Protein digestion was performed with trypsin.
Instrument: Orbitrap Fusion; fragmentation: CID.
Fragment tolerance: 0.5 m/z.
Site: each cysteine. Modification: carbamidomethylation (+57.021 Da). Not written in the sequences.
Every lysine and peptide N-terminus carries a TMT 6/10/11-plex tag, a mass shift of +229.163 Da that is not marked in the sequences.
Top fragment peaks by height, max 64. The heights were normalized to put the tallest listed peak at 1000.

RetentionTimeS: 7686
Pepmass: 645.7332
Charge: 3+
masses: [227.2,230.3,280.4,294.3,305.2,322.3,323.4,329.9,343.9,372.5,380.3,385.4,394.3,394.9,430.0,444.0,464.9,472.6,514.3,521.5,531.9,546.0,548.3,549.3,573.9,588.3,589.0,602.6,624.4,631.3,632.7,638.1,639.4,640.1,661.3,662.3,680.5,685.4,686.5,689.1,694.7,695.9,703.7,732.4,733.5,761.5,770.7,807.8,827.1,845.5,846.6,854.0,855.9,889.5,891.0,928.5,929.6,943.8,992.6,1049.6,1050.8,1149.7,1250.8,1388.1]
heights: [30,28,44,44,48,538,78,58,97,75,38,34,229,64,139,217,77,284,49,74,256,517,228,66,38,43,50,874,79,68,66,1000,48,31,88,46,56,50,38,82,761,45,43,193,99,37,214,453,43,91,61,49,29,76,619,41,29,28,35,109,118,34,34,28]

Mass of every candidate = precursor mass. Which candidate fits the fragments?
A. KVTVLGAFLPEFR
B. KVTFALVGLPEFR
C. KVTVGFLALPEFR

Option: C; peptide: KVTVGFLALPEFR. How many b and y ions does each candidate match? 13 for A, 11 for B and 20 for C.

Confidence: 99%
Matched peaks: {"322.3": "y2", "548.3": "y4", "661.3": "y5", "732.4": "y6", "845.5": "y7", "992.6": "y8", "1049.6": "y9", "294.3": "b1^2", "343.9": "b2^2", "394.3": "b3^2", "444.0": "b4^2", "472.6": "b5^2", "546.0": "b6^2", "602.6": "b7^2", "638.1": "b8^2", "1388.1": "b9", "694.7": "b9^2", "807.8": "b11^2", "305.2": "y2-17", "770.7": "b3-17", "549.3": "y4 isotope", "662.3": "y5 isotope", "733.5": "y6 isotope", "846.6": "y7 isotope"}